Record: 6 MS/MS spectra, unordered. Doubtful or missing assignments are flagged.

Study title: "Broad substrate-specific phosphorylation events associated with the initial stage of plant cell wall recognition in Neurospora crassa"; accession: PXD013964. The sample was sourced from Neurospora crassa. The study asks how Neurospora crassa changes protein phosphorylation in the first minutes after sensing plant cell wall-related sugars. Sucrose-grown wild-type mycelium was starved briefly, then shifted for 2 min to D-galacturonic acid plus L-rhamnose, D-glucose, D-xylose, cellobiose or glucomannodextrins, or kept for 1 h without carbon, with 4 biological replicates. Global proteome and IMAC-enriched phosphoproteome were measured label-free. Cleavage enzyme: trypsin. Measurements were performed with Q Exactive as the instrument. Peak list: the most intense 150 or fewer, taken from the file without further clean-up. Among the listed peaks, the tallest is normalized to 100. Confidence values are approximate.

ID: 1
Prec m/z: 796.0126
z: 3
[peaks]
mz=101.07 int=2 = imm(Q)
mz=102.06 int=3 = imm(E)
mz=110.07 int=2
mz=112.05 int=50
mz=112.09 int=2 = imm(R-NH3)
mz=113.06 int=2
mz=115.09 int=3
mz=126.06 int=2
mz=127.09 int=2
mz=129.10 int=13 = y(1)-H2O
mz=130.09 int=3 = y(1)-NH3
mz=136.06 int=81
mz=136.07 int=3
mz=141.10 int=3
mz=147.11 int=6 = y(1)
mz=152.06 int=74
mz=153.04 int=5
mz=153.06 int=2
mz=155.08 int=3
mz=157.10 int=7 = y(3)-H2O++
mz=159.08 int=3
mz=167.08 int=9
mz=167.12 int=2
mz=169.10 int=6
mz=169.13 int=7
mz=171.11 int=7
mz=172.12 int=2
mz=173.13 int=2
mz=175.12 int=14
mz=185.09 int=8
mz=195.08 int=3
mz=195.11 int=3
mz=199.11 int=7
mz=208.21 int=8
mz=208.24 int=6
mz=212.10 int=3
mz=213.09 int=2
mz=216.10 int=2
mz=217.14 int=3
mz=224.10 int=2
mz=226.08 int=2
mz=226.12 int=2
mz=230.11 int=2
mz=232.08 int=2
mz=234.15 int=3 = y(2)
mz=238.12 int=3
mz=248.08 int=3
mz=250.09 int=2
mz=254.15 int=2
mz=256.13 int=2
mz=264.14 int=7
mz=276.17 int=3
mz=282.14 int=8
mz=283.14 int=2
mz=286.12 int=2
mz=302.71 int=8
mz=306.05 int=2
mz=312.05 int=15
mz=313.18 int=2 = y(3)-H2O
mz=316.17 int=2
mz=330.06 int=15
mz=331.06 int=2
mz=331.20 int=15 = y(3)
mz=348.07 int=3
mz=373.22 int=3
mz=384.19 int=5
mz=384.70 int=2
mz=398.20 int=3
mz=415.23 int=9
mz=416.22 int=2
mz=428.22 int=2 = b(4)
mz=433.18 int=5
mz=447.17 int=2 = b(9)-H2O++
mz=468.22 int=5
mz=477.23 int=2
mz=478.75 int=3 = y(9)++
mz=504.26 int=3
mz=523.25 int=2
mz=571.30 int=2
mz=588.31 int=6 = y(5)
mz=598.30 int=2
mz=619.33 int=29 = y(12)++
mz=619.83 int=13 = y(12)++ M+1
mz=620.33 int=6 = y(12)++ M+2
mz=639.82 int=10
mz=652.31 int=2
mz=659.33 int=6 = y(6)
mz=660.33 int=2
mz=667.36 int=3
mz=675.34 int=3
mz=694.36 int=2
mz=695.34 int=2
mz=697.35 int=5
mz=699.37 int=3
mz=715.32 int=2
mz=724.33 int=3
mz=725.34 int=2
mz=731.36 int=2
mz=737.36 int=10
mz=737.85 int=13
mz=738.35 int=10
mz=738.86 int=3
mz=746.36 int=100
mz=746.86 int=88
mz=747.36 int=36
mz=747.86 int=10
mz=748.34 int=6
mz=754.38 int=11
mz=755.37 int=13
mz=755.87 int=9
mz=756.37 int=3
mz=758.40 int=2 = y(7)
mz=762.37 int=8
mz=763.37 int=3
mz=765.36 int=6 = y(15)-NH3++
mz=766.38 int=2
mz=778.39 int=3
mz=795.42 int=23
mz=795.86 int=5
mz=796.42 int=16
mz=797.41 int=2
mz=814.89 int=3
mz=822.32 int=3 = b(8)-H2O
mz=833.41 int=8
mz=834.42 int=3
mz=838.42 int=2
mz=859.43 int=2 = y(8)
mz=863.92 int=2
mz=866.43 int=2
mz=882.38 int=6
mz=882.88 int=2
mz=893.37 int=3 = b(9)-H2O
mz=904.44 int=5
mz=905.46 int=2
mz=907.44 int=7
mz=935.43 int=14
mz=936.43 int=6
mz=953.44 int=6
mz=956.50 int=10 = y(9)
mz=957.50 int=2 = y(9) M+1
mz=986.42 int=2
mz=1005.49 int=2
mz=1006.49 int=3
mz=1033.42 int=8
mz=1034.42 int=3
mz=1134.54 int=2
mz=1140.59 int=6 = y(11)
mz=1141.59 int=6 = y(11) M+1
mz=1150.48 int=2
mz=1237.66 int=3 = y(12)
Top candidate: ARAES[Phospho]SASAAS[Phospho]PPSPTVAQEPSK (very low, 35%); alternatively ARAESS[Phospho]ASAAS[Phospho]PPSPTVAQEPSK (very low, 35%); alternatively ARAESSAS[Phospho]AAS[Phospho]PPSPTVAQEPSK (very low, 10%); alternatively none of these (very low, 20%)

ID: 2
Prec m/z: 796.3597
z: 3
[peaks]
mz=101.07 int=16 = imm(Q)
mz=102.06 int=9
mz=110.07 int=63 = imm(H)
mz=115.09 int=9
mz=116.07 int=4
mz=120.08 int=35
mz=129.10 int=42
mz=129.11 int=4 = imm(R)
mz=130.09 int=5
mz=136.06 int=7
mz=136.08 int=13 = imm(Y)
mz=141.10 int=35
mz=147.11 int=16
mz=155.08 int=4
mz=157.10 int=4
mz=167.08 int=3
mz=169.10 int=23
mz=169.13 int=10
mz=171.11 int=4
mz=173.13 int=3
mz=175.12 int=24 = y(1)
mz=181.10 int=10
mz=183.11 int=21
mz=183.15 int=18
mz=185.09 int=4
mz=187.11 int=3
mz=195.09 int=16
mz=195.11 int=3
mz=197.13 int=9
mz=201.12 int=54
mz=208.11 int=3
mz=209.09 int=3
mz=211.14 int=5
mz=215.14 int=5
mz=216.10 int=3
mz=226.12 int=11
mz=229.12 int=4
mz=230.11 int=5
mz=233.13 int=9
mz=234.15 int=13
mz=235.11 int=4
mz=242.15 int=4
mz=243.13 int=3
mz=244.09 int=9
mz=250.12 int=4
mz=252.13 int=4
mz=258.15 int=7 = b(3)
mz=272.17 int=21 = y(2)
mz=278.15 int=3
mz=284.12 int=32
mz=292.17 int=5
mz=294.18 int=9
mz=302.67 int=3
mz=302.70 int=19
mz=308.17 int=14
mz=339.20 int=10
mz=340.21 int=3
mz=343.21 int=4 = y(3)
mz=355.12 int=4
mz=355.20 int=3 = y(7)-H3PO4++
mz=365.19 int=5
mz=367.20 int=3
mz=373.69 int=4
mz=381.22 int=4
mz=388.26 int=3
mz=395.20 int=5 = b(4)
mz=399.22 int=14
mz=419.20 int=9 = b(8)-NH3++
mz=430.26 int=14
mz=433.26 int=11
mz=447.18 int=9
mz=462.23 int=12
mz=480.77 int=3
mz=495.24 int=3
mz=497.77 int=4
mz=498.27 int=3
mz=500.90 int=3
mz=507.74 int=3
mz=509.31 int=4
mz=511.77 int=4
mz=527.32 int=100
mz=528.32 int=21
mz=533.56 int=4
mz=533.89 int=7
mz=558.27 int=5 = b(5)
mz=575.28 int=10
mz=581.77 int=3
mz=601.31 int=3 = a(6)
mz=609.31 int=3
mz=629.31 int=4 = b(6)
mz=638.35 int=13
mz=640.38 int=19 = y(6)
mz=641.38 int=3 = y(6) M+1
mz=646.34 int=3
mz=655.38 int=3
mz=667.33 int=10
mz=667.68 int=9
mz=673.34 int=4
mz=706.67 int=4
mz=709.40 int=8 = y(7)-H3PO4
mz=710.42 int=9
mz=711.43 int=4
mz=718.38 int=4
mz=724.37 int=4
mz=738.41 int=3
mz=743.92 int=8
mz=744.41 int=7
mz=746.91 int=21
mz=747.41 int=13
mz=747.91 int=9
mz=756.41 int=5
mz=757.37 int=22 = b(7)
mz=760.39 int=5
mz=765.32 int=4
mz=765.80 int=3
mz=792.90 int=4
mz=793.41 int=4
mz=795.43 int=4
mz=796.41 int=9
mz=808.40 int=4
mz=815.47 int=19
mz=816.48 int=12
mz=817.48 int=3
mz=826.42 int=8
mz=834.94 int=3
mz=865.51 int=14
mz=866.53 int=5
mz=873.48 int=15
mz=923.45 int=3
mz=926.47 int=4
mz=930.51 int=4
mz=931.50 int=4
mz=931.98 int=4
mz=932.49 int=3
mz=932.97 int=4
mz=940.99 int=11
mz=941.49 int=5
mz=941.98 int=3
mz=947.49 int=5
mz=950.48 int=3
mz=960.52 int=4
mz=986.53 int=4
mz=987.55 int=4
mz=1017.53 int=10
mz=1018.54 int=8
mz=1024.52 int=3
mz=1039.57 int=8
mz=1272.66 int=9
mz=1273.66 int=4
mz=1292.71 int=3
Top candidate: TGVHYAQPYLT[Phospho]PATS[Phospho]PLSAPR (moderate, 80%); alternatively none of these (very low, 20%)

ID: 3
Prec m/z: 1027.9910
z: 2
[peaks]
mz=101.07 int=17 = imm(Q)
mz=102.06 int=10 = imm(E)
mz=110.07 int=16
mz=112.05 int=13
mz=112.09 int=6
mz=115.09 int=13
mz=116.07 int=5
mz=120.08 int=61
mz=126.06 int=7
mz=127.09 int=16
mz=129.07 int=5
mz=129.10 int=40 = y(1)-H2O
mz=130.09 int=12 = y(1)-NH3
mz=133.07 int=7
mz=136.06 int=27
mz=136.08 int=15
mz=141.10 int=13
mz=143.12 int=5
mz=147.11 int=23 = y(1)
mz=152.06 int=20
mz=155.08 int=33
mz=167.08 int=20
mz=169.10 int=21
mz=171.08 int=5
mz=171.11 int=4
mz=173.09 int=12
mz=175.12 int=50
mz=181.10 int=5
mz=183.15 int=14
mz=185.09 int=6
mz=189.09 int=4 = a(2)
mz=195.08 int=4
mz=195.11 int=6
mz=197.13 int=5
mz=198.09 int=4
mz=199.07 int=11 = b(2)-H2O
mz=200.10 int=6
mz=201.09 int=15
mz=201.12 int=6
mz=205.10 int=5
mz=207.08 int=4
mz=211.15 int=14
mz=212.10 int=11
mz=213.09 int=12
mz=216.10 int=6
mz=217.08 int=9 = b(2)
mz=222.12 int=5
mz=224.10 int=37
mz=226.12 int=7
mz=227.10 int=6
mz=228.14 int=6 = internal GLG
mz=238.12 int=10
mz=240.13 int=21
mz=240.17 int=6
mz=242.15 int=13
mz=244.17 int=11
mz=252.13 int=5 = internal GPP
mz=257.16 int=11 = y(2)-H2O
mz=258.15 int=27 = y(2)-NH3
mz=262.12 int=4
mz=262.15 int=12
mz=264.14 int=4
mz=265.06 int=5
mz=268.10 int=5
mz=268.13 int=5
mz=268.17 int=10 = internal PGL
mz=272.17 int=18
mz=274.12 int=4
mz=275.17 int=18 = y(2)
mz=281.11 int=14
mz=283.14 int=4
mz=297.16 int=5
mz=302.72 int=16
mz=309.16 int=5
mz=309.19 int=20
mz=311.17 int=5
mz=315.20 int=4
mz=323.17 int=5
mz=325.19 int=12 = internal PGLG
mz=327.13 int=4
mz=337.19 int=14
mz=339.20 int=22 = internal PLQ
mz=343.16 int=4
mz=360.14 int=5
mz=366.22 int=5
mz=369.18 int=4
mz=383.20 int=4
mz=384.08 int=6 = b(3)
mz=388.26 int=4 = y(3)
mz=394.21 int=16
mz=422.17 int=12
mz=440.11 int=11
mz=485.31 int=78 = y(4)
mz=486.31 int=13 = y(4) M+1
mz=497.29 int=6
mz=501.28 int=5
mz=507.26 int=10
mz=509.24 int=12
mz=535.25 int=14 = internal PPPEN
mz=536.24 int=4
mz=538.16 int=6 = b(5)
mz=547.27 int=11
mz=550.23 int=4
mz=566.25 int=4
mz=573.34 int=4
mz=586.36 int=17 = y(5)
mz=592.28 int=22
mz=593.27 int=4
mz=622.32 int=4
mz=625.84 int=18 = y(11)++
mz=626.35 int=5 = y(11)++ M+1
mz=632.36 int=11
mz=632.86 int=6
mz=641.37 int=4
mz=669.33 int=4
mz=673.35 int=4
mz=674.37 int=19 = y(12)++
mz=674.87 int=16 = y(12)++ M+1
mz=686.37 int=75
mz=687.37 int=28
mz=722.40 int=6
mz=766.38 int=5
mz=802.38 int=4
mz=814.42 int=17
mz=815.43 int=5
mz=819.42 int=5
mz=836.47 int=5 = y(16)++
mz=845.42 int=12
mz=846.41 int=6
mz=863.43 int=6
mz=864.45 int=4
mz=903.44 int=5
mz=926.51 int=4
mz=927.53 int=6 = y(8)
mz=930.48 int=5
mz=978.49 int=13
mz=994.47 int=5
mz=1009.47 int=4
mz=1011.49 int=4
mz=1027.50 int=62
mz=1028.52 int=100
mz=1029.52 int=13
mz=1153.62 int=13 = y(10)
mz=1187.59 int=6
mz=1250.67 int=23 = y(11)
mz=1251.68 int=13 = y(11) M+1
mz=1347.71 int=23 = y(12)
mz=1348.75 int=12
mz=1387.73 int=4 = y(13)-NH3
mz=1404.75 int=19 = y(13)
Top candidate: DTS[Phospho]PGLGPPPENNLTPLQK (high, 95%)
Formula: C86H140N23O33P
Mass error: -2.3 ppm
Protein: Uncharacterized protein (NCU02101, Q7SDN2)

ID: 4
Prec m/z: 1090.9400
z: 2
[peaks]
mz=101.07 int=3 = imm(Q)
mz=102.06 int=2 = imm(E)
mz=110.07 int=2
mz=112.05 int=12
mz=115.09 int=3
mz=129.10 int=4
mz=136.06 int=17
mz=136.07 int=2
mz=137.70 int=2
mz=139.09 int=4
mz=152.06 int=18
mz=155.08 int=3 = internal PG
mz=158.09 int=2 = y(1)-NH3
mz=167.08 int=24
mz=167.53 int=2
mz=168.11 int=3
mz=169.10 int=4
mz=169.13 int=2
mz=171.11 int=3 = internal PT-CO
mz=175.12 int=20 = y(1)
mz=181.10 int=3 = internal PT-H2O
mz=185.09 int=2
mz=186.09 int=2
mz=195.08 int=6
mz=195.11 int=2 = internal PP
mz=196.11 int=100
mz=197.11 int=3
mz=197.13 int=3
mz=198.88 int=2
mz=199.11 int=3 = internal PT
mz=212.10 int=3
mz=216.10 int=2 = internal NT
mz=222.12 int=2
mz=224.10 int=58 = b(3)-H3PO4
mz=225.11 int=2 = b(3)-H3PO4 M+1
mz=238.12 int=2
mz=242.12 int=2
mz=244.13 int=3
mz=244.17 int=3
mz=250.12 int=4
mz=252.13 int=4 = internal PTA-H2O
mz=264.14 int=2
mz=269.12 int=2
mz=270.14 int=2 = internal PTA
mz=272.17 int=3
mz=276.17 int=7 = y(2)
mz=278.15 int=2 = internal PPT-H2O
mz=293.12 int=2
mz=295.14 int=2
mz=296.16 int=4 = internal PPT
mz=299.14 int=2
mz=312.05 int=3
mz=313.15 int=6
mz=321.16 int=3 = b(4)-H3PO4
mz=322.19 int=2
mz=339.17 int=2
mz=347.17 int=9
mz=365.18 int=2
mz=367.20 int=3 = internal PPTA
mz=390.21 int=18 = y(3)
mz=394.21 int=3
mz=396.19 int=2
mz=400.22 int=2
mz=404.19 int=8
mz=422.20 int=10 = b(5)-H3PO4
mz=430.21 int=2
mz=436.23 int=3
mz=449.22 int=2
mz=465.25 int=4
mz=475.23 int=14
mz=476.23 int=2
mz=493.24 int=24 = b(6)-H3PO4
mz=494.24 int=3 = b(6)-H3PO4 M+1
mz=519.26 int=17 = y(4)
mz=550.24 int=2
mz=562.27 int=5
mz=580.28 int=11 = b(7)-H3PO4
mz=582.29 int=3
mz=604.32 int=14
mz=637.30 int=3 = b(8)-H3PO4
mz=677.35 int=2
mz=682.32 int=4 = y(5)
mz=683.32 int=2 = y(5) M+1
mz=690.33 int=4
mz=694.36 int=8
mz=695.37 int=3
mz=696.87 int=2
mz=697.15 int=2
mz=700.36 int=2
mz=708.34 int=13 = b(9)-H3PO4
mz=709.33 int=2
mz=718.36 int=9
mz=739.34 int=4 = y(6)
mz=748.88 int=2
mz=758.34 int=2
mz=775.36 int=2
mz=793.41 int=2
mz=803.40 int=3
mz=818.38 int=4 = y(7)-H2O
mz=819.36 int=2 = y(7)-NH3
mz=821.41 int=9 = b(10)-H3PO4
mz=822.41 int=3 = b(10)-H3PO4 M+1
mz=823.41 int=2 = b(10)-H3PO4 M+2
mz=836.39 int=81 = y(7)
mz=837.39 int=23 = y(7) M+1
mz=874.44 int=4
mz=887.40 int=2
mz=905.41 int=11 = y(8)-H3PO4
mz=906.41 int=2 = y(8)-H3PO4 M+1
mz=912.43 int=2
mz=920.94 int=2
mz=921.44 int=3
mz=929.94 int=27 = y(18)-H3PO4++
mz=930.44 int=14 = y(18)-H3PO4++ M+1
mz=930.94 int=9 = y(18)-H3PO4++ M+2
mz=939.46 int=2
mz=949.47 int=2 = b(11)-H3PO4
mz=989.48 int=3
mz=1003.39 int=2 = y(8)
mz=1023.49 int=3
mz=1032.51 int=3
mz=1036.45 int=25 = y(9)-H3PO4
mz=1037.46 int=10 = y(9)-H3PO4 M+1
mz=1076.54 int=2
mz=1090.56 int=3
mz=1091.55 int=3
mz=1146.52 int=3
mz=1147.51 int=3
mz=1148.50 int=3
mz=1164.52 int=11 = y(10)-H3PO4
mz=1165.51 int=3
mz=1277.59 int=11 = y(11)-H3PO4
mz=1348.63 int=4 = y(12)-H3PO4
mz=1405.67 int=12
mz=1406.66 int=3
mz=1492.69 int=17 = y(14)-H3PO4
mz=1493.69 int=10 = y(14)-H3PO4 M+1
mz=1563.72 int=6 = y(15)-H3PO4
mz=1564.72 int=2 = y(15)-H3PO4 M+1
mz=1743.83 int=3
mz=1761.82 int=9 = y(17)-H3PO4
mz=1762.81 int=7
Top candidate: GS[Phospho]PPTASGALQMS[Phospho]PGYENTR (very high, 98%)
Formula: C84H135N25O37P2S
Mass error: +0.4 ppm
Protein: Dim2-associated protein 1 (dap-1, V5IMT0)

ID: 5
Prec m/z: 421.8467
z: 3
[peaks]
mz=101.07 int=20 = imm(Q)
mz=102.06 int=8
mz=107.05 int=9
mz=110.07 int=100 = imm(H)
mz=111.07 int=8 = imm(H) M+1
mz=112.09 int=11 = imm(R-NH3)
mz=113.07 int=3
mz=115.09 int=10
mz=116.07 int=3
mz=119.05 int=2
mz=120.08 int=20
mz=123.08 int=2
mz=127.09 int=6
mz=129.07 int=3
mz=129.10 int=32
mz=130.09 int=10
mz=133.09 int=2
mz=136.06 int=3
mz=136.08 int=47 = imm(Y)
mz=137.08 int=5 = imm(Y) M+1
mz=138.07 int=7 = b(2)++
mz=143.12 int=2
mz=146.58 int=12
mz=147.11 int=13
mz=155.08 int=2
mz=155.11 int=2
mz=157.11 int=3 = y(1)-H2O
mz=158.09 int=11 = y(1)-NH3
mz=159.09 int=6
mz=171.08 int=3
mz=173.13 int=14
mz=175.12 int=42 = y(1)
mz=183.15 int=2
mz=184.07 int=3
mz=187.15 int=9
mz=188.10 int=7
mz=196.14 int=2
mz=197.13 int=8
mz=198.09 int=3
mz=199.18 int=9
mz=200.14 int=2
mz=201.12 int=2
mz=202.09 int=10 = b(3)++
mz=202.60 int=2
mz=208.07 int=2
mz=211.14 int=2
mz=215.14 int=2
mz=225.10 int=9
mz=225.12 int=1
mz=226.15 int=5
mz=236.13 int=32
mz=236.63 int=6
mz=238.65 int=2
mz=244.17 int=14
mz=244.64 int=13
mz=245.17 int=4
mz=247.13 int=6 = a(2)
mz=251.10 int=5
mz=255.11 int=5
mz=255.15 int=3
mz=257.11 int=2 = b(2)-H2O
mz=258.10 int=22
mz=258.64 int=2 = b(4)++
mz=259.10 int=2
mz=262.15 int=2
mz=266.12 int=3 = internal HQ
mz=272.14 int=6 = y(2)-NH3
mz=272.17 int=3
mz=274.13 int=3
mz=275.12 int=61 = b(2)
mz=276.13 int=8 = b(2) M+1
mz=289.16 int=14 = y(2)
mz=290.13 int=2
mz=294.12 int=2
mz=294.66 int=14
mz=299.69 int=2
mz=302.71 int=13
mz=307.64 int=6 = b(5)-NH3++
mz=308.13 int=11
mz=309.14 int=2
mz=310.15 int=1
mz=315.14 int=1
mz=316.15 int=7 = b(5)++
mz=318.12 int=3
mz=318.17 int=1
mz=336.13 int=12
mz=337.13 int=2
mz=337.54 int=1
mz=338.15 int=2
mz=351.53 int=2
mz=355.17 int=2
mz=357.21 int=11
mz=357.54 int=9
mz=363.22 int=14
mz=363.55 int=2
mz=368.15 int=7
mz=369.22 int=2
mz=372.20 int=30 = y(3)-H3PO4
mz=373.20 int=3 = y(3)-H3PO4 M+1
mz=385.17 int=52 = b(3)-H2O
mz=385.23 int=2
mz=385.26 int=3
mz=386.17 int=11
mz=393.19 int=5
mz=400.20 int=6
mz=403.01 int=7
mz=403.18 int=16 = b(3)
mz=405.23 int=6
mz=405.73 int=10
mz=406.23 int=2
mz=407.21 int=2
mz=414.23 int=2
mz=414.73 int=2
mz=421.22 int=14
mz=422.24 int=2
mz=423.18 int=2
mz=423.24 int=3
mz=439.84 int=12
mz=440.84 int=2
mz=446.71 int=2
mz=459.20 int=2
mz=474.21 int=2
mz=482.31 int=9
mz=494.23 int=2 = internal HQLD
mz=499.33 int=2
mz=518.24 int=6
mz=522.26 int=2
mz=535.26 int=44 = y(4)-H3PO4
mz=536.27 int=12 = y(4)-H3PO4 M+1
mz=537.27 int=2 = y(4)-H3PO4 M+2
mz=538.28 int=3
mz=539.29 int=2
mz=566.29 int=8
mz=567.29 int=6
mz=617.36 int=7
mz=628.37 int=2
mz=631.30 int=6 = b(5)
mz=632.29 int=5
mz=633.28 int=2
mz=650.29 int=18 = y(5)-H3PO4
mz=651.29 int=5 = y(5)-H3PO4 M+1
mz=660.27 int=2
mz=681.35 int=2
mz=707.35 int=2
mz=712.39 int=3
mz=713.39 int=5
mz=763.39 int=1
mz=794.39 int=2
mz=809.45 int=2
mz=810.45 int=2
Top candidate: HHQLDYT[Phospho]NR (very high, 99%)
Formula: C50H75N18O19P
Mass error: -0.9 ppm
Protein: cyclin-dependent kinase (stk-47, V5IMK9)

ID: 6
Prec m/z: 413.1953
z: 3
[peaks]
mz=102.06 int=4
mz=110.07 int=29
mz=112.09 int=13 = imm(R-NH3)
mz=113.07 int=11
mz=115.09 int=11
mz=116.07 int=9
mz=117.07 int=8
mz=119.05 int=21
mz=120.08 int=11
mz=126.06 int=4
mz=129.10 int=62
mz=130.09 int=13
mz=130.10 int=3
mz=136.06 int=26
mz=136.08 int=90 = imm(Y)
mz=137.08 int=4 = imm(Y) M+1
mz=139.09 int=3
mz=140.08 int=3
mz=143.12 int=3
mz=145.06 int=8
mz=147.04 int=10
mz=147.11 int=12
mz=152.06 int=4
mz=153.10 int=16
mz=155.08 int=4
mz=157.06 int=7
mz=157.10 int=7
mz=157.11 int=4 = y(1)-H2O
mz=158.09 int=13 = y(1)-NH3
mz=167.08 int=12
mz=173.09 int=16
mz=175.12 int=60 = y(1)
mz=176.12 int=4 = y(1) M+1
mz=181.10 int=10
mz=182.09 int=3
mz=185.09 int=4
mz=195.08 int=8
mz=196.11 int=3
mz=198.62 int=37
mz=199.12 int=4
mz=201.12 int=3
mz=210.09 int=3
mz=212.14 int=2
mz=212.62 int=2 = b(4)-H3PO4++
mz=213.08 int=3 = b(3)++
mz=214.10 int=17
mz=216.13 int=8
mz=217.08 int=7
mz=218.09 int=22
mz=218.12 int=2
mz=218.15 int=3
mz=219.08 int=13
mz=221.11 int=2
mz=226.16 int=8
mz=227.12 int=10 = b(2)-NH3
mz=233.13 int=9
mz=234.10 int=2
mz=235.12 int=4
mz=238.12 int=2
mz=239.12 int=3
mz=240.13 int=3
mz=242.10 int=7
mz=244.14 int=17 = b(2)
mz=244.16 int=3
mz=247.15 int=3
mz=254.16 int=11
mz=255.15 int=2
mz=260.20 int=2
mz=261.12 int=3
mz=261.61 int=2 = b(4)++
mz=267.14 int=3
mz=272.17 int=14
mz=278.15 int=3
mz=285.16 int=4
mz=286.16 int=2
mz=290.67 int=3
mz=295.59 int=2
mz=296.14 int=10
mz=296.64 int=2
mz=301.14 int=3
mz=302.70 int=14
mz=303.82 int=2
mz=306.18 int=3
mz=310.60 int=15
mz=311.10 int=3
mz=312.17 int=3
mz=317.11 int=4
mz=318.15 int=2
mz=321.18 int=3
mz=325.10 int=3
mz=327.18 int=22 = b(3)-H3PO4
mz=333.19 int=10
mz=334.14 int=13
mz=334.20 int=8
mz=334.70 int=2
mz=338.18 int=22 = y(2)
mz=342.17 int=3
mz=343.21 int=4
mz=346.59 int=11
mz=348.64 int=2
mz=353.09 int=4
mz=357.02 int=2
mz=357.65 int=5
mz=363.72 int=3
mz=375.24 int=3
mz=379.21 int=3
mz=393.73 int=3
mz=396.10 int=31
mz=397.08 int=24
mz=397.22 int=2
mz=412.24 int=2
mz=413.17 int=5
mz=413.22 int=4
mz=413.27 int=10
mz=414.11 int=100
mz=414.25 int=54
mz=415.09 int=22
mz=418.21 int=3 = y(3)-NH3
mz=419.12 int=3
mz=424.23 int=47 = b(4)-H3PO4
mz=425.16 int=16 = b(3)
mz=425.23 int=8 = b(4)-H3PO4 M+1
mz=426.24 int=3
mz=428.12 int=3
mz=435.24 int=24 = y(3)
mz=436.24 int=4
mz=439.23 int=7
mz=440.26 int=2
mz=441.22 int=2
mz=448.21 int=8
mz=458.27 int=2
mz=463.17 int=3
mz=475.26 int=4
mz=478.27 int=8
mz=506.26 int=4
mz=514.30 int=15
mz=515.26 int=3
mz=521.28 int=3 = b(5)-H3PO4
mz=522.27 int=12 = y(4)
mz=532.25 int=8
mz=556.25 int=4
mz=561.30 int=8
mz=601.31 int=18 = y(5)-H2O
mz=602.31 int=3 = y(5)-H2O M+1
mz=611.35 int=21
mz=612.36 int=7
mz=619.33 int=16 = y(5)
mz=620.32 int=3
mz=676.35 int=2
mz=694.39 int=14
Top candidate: SRT[Phospho]PPPSPYR (very high, 98%)
Formula: C51H81N16O18P
Mass error: -0.9 ppm
Protein: Cyclic nucleotide-binding domain-containing protein (NCU08642, V5IRJ7)